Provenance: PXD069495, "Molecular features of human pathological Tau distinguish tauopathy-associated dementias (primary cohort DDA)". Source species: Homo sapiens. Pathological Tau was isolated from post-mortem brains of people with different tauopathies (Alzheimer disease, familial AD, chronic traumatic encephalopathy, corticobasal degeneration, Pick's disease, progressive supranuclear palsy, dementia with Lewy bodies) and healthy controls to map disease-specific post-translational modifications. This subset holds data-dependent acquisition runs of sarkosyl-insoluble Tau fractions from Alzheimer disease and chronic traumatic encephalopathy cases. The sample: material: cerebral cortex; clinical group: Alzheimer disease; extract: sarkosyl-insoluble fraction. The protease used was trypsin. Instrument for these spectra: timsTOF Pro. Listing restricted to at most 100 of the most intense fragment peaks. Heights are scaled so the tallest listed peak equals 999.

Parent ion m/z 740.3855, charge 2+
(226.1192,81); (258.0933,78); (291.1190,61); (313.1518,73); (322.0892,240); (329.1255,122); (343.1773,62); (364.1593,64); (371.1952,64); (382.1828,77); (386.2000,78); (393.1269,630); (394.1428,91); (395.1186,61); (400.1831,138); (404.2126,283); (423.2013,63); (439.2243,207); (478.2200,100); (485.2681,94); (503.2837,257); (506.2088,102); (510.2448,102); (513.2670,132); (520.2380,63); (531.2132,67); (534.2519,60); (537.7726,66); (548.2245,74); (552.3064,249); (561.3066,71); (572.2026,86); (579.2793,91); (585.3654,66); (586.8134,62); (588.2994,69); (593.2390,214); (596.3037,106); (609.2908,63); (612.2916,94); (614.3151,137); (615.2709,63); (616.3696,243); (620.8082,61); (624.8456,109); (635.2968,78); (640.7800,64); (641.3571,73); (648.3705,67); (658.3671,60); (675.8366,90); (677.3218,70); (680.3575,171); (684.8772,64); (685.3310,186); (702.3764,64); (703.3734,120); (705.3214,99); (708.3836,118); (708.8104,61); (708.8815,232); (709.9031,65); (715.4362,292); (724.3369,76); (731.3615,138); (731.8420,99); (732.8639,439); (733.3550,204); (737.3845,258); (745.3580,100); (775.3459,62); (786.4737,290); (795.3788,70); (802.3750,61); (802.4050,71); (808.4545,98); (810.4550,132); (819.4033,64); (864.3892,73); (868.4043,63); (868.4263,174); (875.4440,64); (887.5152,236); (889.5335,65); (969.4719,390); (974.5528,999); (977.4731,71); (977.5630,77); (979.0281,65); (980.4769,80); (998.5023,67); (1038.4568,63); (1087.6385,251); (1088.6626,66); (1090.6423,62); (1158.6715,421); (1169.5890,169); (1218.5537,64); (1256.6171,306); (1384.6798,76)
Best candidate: C(+71.04)M(+15.99)ALSTAVLVGEAK (0.99)
Chemical formula: C62H110N16O21S2; Monoisotopic mass: 1478.7473 Da; Mass error: +6.2 ppm; Share of listed intensity explained: 38%; Bond coverage: 9 of 13; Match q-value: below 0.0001; From protein: Methylmalonate-semialdehyde/malonate-semialdehyde dehydrogenase [acylating], mitochondrial (ALDH6A1, Q02252); Protein positions: 317-330
Fragment matches: 258.0933 -> b_2-CH4SO; 322.0892 -> b_2; 329.1255 -> b_3-CH4SO; 386.2000 -> y_4-H2O; 393.1269 -> b_3; 404.2126 -> y_4; 485.2681 -> y_5-H2O; 503.2837 -> y_5; 506.2088 -> b_4; 593.2390 -> b_5; 616.3696 -> y_6; 708.3836 -> precursor-CH4SO 2+; 715.4362 -> y_7; 786.4737 -> y_8; 864.3892 -> b_8; 887.5152 -> y_9; 974.5528 -> y_10; 977.4731 -> b_9; 1087.6385 -> y_11; 1158.6715 -> y_12